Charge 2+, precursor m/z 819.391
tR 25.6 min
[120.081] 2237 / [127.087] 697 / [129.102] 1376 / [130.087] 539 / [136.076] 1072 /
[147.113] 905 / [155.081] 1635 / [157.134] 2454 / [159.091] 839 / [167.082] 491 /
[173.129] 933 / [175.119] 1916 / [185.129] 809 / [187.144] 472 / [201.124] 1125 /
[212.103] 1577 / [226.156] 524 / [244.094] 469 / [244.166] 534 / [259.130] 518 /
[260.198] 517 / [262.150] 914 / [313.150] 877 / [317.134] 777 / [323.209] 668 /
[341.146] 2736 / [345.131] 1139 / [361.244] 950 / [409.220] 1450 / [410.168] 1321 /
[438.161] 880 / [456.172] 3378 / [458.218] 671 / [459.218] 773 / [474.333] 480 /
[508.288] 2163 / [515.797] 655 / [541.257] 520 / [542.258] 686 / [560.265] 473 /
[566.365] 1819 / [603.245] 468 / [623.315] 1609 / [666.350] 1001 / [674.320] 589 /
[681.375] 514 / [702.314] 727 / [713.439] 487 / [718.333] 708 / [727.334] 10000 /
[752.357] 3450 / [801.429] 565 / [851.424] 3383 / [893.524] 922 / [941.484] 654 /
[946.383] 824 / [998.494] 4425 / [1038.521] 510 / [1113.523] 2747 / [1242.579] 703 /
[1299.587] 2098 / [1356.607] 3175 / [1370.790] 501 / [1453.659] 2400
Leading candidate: AIPGGEDFVEDVFSR
Reliability: confident
Modifications: none | Formula: C73H108N18O25 | Calculated monoisotopic mass: 1636.7733 Da | Measured neutral mass: 1636.767 Da | Residues the ladder does not order: A1-I2, G5-E6
Annotation: 175.119 = y1 | 262.150 = y2 | 409.220 = y3 | 508.288 = y4 | 623.315 = y5 | 752.357 = y6 | 851.424 = y7 | 998.494 = y8 | 1113.523 = y9 | 1299.587 = y11 | 1356.607 = y12 | 1453.659 = y13 | 727.334 = y13^2+ | 185.129 = b2 | 718.333 = y13-H2O^2+ | 157.134 = a2 | 127.087 = int. PG-CO | 155.081 = int. PG | 212.103 = int. PGG | 244.094 = int. GGE | 341.146 = int. PGGE | 456.172 = int. PGGED | 603.245 = int. PGGEDF | 120.081 = imm F

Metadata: Proteins were digested with trypsin. The peptide ions were fragmented by HCD; the mass spectrometer was Q Exactive HF.